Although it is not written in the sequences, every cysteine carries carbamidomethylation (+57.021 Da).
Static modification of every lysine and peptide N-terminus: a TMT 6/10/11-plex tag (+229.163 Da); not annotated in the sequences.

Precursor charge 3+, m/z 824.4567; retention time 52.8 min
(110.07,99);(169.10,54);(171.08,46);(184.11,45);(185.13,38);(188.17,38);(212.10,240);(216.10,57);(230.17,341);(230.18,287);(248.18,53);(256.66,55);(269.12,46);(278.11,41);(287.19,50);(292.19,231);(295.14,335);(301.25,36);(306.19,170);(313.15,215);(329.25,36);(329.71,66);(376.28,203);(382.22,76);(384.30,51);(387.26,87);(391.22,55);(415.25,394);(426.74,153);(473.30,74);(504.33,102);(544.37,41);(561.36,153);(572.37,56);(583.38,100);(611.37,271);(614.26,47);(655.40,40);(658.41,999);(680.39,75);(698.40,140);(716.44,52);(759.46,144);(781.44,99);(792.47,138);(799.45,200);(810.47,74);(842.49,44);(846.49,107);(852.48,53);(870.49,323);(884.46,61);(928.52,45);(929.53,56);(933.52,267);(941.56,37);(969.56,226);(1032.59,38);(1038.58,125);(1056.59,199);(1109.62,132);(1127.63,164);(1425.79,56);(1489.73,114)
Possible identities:
1) GQPVSTAVSAPNTVSSTPGQK (99%)
Formula: C100[13C]8H181N27[15N]2O36
Precursor error: +2.0 ppm
Bond coverage: 17 of 20
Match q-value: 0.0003
Protein: Nucleosome-remodeling factor subunit BPTF (BPTF, Q12830)
Observed mass: 2470.348 Da
Residues the ladder does not order: P3-V4, P11-T13
Peaks accounted for:
376.28	y1
504.33	y2
561.36	y3
658.41	y4
329.71	y4 2+
759.46	y5
846.49	y6
933.52	y7
1032.59	y8
287.19	b1
415.25	b2
611.37	b4
698.40	b5
799.45	b6
870.49	b7
969.56	b8
1056.59	b9
1127.63	b10
680.39	b5-H2O
781.44	b6-H2O
852.48	b7-H2O
1038.58	b9-H2O
1109.62	b10-H2O
387.26	a2
583.38	a4
842.49	a7
941.56	a8
169.10	int AP
184.11	int PN-CO
212.10	int PN
216.10	int NT
295.14	int PNT-H2O
313.15	int PNT
230.17	intact tag

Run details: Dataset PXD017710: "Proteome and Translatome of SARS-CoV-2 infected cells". The sample comes from Homo sapiens. Sample conditions: run type: fraction series; material: cells; fraction: 5. Digestion: trypsin. The mass spectrometer used was Q Exactive HF, with HCD as the fragmentation method.